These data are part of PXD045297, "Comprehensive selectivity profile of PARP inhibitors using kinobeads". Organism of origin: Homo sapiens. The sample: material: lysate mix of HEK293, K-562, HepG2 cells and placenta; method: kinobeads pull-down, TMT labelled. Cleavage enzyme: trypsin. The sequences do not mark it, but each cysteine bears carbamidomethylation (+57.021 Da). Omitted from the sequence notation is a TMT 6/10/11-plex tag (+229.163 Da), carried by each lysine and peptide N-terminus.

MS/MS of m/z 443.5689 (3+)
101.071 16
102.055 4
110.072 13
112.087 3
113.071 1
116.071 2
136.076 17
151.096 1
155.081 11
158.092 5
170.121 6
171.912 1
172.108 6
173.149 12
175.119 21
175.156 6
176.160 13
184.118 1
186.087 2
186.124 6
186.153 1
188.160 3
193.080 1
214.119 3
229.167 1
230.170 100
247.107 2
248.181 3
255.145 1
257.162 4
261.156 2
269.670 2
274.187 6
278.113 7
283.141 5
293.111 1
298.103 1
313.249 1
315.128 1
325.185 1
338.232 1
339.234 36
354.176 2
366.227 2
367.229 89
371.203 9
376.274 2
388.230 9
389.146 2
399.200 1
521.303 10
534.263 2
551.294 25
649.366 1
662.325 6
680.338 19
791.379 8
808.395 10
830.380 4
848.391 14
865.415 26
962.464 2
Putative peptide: HPGQEYNVR
Match confidence: 0.99
Runners-up: -
Modified residues: only the fixed ones; Calculated mass: 1327.6836 Da; Mass error: +1.0 ppm; Explained intensity: 85%; Bond coverage: 8 of 8; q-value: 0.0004
Fragment annotation:
| m/z | ion |
|---|---|
| 101.071 | imm. Q |
| 102.055 | imm. E |
| 110.072 | imm. H |
| 112.087 | imm. R-NH3 |
| 136.076 | imm. Y |
| 155.081 | int. PG |
| 158.092 | y(1)-NH3 |
| 175.119 | y(1) |
| 184.118 | b(1)++ |
| 186.087 | int. GQ |
| 186.124 | int. NV-CO |
| 214.119 | int. NV |
| 230.170 | whole tag |
| 257.162 | y(2)-NH3 |
| 261.156 | b(3)++ |
| 274.187 | y(2) |
| 278.113 | int. YN |
| 283.141 | int. PGQ |
| 293.111 | int. EY |
| 315.128 | int. GQE |
| 325.185 | b(4)++ |
| 339.234 | a(1) |
| 367.229 | b(1) |
| 371.203 | y(3)-NH3 |
| 388.230 | y(3) |
| 521.303 | b(3) |
| 534.263 | y(4)-NH3 |
| 551.294 | y(4) |
| 649.366 | b(4) |
| 662.325 | y(5)-H2O |
| 680.338 | y(5) |
| 808.395 | y(6) |
| 848.391 | y(7)-NH3 |
| 865.415 | y(7) |
| 962.464 | y(8) |